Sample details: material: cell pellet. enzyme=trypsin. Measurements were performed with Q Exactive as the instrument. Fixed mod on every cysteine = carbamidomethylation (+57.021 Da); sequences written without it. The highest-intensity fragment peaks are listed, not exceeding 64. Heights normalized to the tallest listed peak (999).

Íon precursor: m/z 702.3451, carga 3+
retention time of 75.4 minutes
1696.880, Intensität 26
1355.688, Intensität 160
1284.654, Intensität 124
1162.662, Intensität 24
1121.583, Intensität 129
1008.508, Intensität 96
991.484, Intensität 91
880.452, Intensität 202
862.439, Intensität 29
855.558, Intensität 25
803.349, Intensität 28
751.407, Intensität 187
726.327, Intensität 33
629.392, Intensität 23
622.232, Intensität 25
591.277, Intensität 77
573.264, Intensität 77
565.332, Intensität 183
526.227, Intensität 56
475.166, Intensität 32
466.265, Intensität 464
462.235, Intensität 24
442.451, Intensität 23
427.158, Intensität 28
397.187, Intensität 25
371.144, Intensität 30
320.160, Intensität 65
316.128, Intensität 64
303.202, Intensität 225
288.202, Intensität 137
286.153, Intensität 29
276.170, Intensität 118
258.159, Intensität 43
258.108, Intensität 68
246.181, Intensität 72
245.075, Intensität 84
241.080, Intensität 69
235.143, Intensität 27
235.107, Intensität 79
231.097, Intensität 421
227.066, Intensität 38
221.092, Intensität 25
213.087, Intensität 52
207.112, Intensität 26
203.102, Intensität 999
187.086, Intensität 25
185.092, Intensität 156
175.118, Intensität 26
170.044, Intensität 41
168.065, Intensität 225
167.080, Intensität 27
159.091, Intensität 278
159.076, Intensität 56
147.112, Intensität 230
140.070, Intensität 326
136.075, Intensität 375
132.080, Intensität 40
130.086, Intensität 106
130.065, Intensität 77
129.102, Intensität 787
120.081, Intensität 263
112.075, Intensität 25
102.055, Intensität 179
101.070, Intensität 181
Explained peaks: 203.102 (a2+) | 129.102 (y1-H2O+) | 466.265 (y4+) | 231.097 (b2+) | 136.075 (Imm-Y) | 159.091 (Imm-W) | 120.081 (Imm-F) | 147.112 (y1+) | 303.202 (y3+) | 880.452 (y7+) | 751.407 (y6+) | 565.332 (y5+) | 101.070 (Imm-Q) | 102.055 (Imm-E) | 1355.688 (y11+) | 1121.583 (y9+) | 1284.654 (y10+) | 276.170 (internal-FK) | 130.086 (y1-NH3+) | 1008.508 (y8+) | 991.484 (y8-NH3+) | 245.075 (internal-ED) | 235.107 (internal-AY) | 246.181 (y2+) | 258.108 (internal-QE) | 320.160 (internal-VYG) | 316.128 (internal-EW) | 213.087 (b2-H2O+) | 258.159 (internal-WV-CO) | 227.066 (internal-ED-H2O) | 475.166 (b4+) | 862.439 (y7-H2O+) | 286.153 (internal-WV) | 803.349 (b7-H2O+) | 207.112 (internal-AY-CO) | 622.232 (b5+) | 221.092 (internal-YG) | 462.235 (internal-DFKA)
Putative IDs:
* TEEDFKAYLQEWVYGVK 99%
PTMs: none
Calculated mass: 2104.0153 Da
Error: -0.9 ppm
Source protein: Glutaconate CoA-transferase subunit A (HMPREF9195_01431, A0AA87NU66)
Location: 271-287
Neutral mass: 2104.013 Da
Stretches of unproven order: T1-E2, E3-D4